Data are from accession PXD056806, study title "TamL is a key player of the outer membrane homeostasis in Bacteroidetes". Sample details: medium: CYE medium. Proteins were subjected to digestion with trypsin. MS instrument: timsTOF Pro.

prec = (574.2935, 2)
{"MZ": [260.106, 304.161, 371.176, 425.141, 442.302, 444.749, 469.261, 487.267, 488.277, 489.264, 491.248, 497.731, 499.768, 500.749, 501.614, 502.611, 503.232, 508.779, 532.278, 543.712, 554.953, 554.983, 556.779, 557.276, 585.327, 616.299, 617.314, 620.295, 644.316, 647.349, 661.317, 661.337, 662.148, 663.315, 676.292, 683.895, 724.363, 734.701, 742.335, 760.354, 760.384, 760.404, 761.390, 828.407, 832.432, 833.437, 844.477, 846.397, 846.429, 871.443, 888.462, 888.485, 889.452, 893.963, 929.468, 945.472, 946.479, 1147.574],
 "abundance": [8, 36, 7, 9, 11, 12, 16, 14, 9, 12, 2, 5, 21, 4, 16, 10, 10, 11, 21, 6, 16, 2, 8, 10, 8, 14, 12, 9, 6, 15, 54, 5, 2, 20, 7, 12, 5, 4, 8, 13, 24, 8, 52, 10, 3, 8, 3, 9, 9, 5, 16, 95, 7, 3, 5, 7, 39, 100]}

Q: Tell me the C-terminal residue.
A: Arginine, symbol R.

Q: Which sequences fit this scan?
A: MQKVEIDER
Match confidence: confident

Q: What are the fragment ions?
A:
304.161 y(2)+
532.278 y(4)+
661.317 y(5)+
760.384 y(6)+
888.485 y(7)+
444.749 y(7)++
508.779 y(8)++
260.106 b(2)+
487.267 b(4)+
871.443 y(7)-NH3+
499.768 y(8)-H2O++
371.176 b(3)-NH3+
469.261 b(4)-H2O+
1147.574 p+